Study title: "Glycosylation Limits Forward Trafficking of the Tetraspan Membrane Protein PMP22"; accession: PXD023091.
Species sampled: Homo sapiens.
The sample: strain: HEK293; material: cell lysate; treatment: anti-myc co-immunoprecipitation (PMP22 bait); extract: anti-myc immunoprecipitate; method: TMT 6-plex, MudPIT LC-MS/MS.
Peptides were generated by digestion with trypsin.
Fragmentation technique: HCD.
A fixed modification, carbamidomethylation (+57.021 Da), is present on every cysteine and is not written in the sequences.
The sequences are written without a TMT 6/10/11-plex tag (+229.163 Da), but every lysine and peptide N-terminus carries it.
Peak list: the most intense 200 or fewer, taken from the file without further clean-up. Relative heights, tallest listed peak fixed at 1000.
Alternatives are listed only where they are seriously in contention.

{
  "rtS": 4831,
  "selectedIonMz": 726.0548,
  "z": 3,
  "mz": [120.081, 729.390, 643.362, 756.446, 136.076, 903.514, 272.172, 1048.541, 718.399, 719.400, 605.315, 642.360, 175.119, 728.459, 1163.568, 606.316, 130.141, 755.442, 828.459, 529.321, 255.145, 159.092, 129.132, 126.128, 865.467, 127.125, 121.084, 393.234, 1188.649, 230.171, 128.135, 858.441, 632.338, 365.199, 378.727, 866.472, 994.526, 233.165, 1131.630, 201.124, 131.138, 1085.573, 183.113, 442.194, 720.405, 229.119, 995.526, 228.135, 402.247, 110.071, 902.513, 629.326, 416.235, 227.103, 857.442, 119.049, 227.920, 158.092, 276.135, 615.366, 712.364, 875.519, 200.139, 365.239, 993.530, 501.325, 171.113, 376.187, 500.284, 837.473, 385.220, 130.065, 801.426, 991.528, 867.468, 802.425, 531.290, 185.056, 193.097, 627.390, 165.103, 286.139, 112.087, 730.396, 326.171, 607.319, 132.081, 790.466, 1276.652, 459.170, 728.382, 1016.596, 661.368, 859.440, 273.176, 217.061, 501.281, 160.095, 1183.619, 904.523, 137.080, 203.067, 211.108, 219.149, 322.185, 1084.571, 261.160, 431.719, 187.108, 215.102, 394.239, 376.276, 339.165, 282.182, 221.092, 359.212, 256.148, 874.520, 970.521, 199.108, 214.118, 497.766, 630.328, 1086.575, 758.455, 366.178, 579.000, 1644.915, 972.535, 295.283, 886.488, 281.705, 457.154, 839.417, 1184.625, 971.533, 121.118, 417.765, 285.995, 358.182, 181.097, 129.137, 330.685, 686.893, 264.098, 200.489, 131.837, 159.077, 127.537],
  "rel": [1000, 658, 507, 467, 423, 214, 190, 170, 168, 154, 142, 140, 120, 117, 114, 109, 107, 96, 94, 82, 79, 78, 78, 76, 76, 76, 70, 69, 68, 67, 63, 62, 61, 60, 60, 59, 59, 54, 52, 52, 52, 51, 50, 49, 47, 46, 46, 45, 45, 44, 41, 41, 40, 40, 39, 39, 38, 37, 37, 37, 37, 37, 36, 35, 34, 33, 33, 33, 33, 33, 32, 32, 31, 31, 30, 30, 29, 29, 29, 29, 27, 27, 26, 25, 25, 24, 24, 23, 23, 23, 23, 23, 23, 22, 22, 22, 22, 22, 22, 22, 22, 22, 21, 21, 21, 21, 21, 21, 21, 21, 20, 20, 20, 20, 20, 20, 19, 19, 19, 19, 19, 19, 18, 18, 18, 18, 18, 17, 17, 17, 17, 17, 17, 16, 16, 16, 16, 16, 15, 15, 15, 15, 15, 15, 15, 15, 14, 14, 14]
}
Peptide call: YPDLFQVNLEVEVEPR
Assignment confidence: confident, 99%
Mods: only the fixed ones
Elemental formula: C97[13C]4H155N22[15N]O30
Calculated monoisotopic mass: 2175.1415 Da
Error: +0.5 ppm
Cleavages seen: 12 of 15
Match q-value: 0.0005
Protein match: Cyclin-G-associated kinase (GAK, O14976)
Taxon: Homo sapiens
Fragment annotation: 112.087: immonium R-17, 120.081: immonium F, 121.084: immonium F iso1, 126.128: reporter ion, 127.125: reporter ion, 128.135: reporter ion, 129.132: reporter ion, 129.137: reporter ion, 130.141: reporter ion, 131.138: reporter ion, 136.076: immonium Y, 137.080: immonium Y iso1, 158.092: y1-17, 175.119: y1, 230.171: cleaved tag, 255.145: y2-17, 256.148: y2-17 iso1, 272.172: y2, 273.176: y2 iso1, 326.171: int PDL, 365.239: a1, 376.187: int DLF, 393.234: b1, 394.239: b1 iso1, 500.284: y4, 605.315: b3, 606.316: b3 iso1, 607.319: b3 iso2, 629.326: y5, 630.328: y5 iso1, 718.399: b4, 719.400: b4 iso1, 720.405: b4 iso2, 837.473: a5, 857.442: y7, 865.467: b5, 866.472: b5 iso1, 867.468: b5 iso2, 970.521: y8, 971.533: y8 iso1, 972.535: y8 iso2, 993.530: b6, 1084.571: y9